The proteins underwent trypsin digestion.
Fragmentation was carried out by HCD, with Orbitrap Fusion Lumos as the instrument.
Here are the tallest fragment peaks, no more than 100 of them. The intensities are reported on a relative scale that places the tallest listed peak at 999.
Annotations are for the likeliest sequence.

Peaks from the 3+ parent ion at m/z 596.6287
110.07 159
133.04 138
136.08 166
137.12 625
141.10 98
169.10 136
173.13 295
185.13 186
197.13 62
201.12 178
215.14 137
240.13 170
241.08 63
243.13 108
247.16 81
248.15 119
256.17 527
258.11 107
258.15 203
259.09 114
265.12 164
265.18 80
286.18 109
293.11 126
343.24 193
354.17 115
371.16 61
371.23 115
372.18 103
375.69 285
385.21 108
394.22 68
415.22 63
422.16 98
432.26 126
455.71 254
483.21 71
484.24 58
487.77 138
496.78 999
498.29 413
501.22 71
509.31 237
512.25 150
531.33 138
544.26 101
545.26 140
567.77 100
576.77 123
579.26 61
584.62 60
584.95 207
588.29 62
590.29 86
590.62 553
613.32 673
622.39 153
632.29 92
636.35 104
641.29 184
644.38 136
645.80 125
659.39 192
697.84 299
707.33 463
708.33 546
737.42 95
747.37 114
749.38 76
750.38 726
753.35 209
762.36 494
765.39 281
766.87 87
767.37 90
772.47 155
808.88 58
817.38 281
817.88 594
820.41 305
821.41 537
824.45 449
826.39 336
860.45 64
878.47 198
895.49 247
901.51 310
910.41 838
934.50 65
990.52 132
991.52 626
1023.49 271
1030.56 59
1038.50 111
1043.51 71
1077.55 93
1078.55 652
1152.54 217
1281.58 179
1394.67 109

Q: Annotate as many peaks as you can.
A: 185.13 is y1; 256.17 is y2; 385.21 is y3; 498.29 is y4; 613.32 is y5; 750.38 is y6; 375.69 is y6++; 910.41 is y7; 455.71 is y7++; 1023.49 is y8; 512.25 is y8++; 1152.54 is y9; 576.77 is y9++; 1281.58 is y10; 641.29 is y10++; 1394.67 is y11; 697.84 is y11++; 762.36 is y12++; 826.39 is y13++; 265.18 is b2; 394.22 is b3; 636.35 is b5; 765.39 is b6; 878.47 is b7; 1038.50 is b8; 588.29 is b9++; 645.80 is b10++; 766.87 is b12++; 567.77 is y9-H2O++; 632.29 is y10-H2O++; 753.35 is y12-H2O++; 817.38 is y13-H2O++; 817.88 is y13-NH3++; 247.16 is b2-H2O; 248.15 is b2-NH3; 590.62 is parent-H2O+++; 215.14 is EL-CO internal; 241.08 is EE-H2O internal; 243.13 is EL internal; 258.11 is QE internal; 259.09 is EE internal; 354.17 is ELE-H2O internal; 372.18 is ELE internal; 501.22 is ELEE internal; 110.07 is immonium H; 133.04 is immonium C(cam); 767.37 is b12++ 13C

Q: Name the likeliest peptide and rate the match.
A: K[+8.0142]QELEEIC[+57.0215]HDLEAR[+10.0083]
ID confidence: very high